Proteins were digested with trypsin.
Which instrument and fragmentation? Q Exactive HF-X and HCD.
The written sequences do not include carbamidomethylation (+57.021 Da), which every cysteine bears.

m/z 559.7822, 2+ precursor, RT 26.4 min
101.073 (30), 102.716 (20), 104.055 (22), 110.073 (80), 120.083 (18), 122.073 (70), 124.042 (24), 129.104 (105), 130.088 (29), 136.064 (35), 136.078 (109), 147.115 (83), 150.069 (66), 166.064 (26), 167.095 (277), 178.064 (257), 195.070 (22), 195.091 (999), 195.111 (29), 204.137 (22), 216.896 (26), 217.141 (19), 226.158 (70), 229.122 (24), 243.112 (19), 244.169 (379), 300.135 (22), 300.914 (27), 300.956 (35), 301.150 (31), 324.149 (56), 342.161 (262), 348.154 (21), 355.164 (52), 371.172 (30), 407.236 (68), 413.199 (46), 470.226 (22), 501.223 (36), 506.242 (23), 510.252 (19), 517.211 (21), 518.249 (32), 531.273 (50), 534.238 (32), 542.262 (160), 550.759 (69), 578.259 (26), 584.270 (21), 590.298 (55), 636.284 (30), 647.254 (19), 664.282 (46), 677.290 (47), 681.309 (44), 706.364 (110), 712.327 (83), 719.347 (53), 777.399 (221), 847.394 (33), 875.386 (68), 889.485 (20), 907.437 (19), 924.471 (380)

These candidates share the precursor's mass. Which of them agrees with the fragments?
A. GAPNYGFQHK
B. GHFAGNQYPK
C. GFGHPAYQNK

Select B (GHFAGNQYPK). Tally of matched b and y ions: 1 for A, 11 for B and 1 for C.

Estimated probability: 0.99
Peak labels: 101.073 -> imm. Q, 110.073 -> imm. H, 120.083 -> imm. F, 129.104 -> y1-H2O, 130.088 -> y1-NH3, 136.078 -> imm. Y, 147.115 -> y1, 167.095 -> a2, 195.091 -> b2, 226.158 -> y2-H2O, 243.112 -> NQ internal, 244.169 -> y2, 300.135 -> GNQ internal, 324.149 -> b3-H2O, 342.161 -> b3, 348.154 -> b7-NH3²⁺, 371.172 -> AGNQ internal, 407.236 -> y3, 413.199 -> b4, 470.226 -> b5, 531.273 -> y9²⁺, 584.270 -> b6, 706.364 -> y6, 712.327 -> b7, 777.399 -> y7, 847.394 -> a8, 875.386 -> b8, 907.437 -> y8-NH3, 924.471 -> y8